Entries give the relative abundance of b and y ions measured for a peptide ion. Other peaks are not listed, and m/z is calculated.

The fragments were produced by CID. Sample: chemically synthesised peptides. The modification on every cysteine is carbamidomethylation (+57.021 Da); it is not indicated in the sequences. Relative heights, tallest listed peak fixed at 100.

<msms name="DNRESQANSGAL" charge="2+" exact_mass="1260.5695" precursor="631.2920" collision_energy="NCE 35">
<data>
<Peak mz="203.139" intensity="2" annotation="y2"/>
<Peak mz="230.077" intensity="1" annotation="b2"/>
<Peak mz="260.160" intensity="2" annotation="y3"/>
<Peak mz="347.193" intensity="8" annotation="y4"/>
<Peak mz="386.178" intensity="3" annotation="b3"/>
<Peak mz="401.178" intensity="2" annotation="b7^2+"/>
<Peak mz="458.199" intensity="1" annotation="b8^2+"/>
<Peak mz="461.235" intensity="10" annotation="y5"/>
<Peak mz="501.715" intensity="2" annotation="b9^2+"/>
<Peak mz="515.221" intensity="9" annotation="b4"/>
<Peak mz="516.757" intensity="1" annotation="y10^2+"/>
<Peak mz="530.226" intensity="10" annotation="b10^2+"/>
<Peak mz="532.273" intensity="14" annotation="y6"/>
<Peak mz="565.745" intensity="100" annotation="b11^2+"/>
<Peak mz="573.779" intensity="2" annotation="y11^2+"/>
<Peak mz="602.253" intensity="6" annotation="b5"/>
<Peak mz="660.331" intensity="4" annotation="y7"/>
<Peak mz="730.311" intensity="22" annotation="b6"/>
<Peak mz="747.363" intensity="5" annotation="y8"/>
<Peak mz="801.349" intensity="19" annotation="b7"/>
<Peak mz="876.406" intensity="3" annotation="y9"/>
<Peak mz="915.391" intensity="23" annotation="b8"/>
<Peak mz="1002.424" intensity="11" annotation="b9"/>
<Peak mz="1032.507" intensity="1" annotation="y10"/>
<Peak mz="1059.445" intensity="7" annotation="b10"/>
<Peak mz="1130.482" intensity="3" annotation="b11"/>
</data>
</msms>

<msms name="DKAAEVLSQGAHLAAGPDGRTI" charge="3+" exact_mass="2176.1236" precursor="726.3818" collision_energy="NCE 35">
<data>
<Peak mz="195.129" intensity="1" annotation="y3^2+"/>
<Peak mz="233.150" intensity="1" annotation="y2"/>
<Peak mz="244.129" intensity="4" annotation="b2"/>
<Peak mz="258.127" intensity="1" annotation="b5^2+"/>
<Peak mz="281.153" intensity="1" annotation="y5^2+"/>
<Peak mz="315.166" intensity="6" annotation="b3"/>
<Peak mz="329.680" intensity="2" annotation="y6^2+"/>
<Peak mz="358.190" intensity="1" annotation="y7^2+"/>
<Peak mz="364.203" intensity="1" annotation="b7^2+"/>
<Peak mz="386.203" intensity="5" annotation="b4"/>
<Peak mz="389.251" intensity="1" annotation="y3"/>
<Peak mz="393.709" intensity="1" annotation="y8^2+"/>
<Peak mz="429.227" intensity="1" annotation="y9^2+"/>
<Peak mz="446.272" intensity="31" annotation="y4"/>
<Peak mz="471.748" intensity="1" annotation="b9^2+"/>
<Peak mz="500.259" intensity="1" annotation="b10^2+"/>
<Peak mz="515.246" intensity="7" annotation="b5"/>
<Peak mz="554.299" intensity="10" annotation="y11^2+"/>
<Peak mz="561.299" intensity="8" annotation="y5"/>
<Peak mz="589.817" intensity="3" annotation="y12^2+"/>
<Peak mz="604.307" intensity="16" annotation="b12^2+"/>
<Peak mz="614.314" intensity="11" annotation="b6"/>
<Peak mz="618.328" intensity="9" annotation="y13^2+"/>
<Peak mz="658.352" intensity="30" annotation="y6"/>
<Peak mz="660.849" intensity="40" annotation="b13^2+"/>
<Peak mz="682.357" intensity="13" annotation="y14^2+"/>
<Peak mz="696.367" intensity="35" annotation="b14^2+"/>
<Peak mz="715.373" intensity="36" annotation="y7"/>
<Peak mz="727.398" intensity="1" annotation="b7"/>
<Peak mz="731.886" intensity="3" annotation="b15^2+"/>
<Peak mz="760.397" intensity="26" annotation="b16^2+"/>
<Peak mz="782.416" intensity="39" annotation="y16^2+"/>
<Peak mz="786.410" intensity="34" annotation="y8"/>
<Peak mz="808.923" intensity="3" annotation="b17^2+"/>
<Peak mz="814.430" intensity="4" annotation="b8"/>
<Peak mz="831.950" intensity="41" annotation="y17^2+"/>
<Peak mz="857.448" intensity="43" annotation="y9"/>
<Peak mz="866.437" intensity="21" annotation="b18^2+"/>
<Peak mz="894.947" intensity="2" annotation="b19^2+"/>
<Peak mz="896.471" intensity="38" annotation="y18^2+"/>
<Peak mz="931.990" intensity="38" annotation="y19^2+"/>
<Peak mz="942.489" intensity="4" annotation="b9"/>
<Peak mz="967.508" intensity="100" annotation="y20^2+"/>
<Peak mz="970.532" intensity="17" annotation="y10"/>
<Peak mz="972.998" intensity="2" annotation="b20^2+"/>
<Peak mz="999.511" intensity="1" annotation="b10"/>
<Peak mz="1023.522" intensity="2" annotation="b21^2+"/>
<Peak mz="1031.556" intensity="1" annotation="y21^2+"/>
<Peak mz="1070.548" intensity="5" annotation="b11"/>
<Peak mz="1107.591" intensity="6" annotation="y11"/>
<Peak mz="1178.628" intensity="1" annotation="y12"/>
<Peak mz="1207.607" intensity="2" annotation="b12"/>
<Peak mz="1235.649" intensity="2" annotation="y13"/>
<Peak mz="1320.691" intensity="1" annotation="b13"/>
<Peak mz="1363.708" intensity="1" annotation="y14"/>
<Peak mz="1391.728" intensity="1" annotation="b14"/>
<Peak mz="1450.740" intensity="1" annotation="y15"/>
<Peak mz="1462.765" intensity="1" annotation="b15"/>
<Peak mz="1519.786" intensity="1" annotation="b16"/>
<Peak mz="1563.824" intensity="1" annotation="y16"/>
</data>
</msms>

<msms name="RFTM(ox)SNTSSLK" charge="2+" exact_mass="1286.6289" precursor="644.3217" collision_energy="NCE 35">
<data>
<Peak mz="260.197" intensity="20" annotation="y2"/>
<Peak mz="268.158" intensity="3" annotation="y5^2+"/>
<Peak mz="304.177" intensity="2" annotation="b2"/>
<Peak mz="347.229" intensity="16" annotation="y3"/>
<Peak mz="377.171" intensity="6" annotation="b6^2+"/>
<Peak mz="405.224" intensity="8" annotation="b3"/>
<Peak mz="427.695" intensity="57" annotation="b7^2+"/>
<Peak mz="434.261" intensity="12" annotation="y4"/>
<Peak mz="442.213" intensity="9" annotation="y8^2+"/>
<Peak mz="492.737" intensity="8" annotation="y9^2+"/>
<Peak mz="514.727" intensity="58" annotation="b9^2+"/>
<Peak mz="535.309" intensity="22" annotation="y5"/>
<Peak mz="552.260" intensity="32" annotation="b4"/>
<Peak mz="571.269" intensity="9" annotation="b10^2+"/>
<Peak mz="649.352" intensity="4" annotation="y6"/>
<Peak mz="736.384" intensity="12" annotation="y7"/>
<Peak mz="753.335" intensity="17" annotation="b6"/>
<Peak mz="854.383" intensity="26" annotation="b7"/>
<Peak mz="883.419" intensity="10" annotation="y8"/>
<Peak mz="941.415" intensity="39" annotation="b8"/>
<Peak mz="984.467" intensity="12" annotation="y9"/>
<Peak mz="1028.447" intensity="100" annotation="b9"/>
<Peak mz="1131.535" intensity="5" annotation="y10"/>
<Peak mz="1141.531" intensity="90" annotation="b10"/>
</data>
</msms>

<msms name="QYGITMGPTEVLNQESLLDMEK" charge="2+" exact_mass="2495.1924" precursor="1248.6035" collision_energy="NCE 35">
<data>
<Peak mz="407.196" intensity="16" annotation="y3"/>
<Peak mz="462.235" intensity="6" annotation="b4"/>
<Peak mz="522.223" intensity="43" annotation="y4"/>
<Peak mz="563.282" intensity="5" annotation="b5"/>
<Peak mz="635.307" intensity="32" annotation="y5"/>
<Peak mz="660.329" intensity="12" annotation="y11^2+"/>
<Peak mz="694.323" intensity="12" annotation="b6"/>
<Peak mz="709.863" intensity="1" annotation="y12^2+"/>
<Peak mz="748.391" intensity="17" annotation="y6"/>
<Peak mz="751.344" intensity="10" annotation="b7"/>
<Peak mz="774.385" intensity="2" annotation="y13^2+"/>
<Peak mz="824.909" intensity="1" annotation="y14^2+"/>
<Peak mz="835.423" intensity="47" annotation="y7"/>
<Peak mz="848.397" intensity="2" annotation="b8"/>
<Peak mz="873.435" intensity="12" annotation="y15^2+"/>
<Peak mz="901.946" intensity="26" annotation="y16^2+"/>
<Peak mz="949.445" intensity="5" annotation="b9"/>
<Peak mz="964.466" intensity="34" annotation="y8"/>
<Peak mz="967.466" intensity="21" annotation="y17^2+"/>
<Peak mz="1017.990" intensity="8" annotation="y18^2+"/>
<Peak mz="1074.532" intensity="9" annotation="y19^2+"/>
<Peak mz="1078.487" intensity="12" annotation="b10"/>
<Peak mz="1092.524" intensity="29" annotation="y9"/>
<Peak mz="1177.556" intensity="15" annotation="b11"/>
<Peak mz="1206.567" intensity="100" annotation="y10"/>
<Peak mz="1290.640" intensity="7" annotation="b12"/>
<Peak mz="1319.651" intensity="70" annotation="y11"/>
<Peak mz="1404.683" intensity="5" annotation="b13"/>
<Peak mz="1418.720" intensity="30" annotation="y12"/>
<Peak mz="1532.741" intensity="5" annotation="b14"/>
<Peak mz="1547.762" intensity="9" annotation="y13"/>
<Peak mz="1648.810" intensity="4" annotation="y14"/>
<Peak mz="1661.784" intensity="6" annotation="b15"/>
<Peak mz="1745.863" intensity="33" annotation="y15"/>
<Peak mz="1748.816" intensity="9" annotation="b16"/>
<Peak mz="1802.884" intensity="61" annotation="y16"/>
<Peak mz="1861.900" intensity="3" annotation="b17"/>
<Peak mz="1933.925" intensity="11" annotation="y17"/>
<Peak mz="1974.984" intensity="4" annotation="b18"/>
</data>
</msms>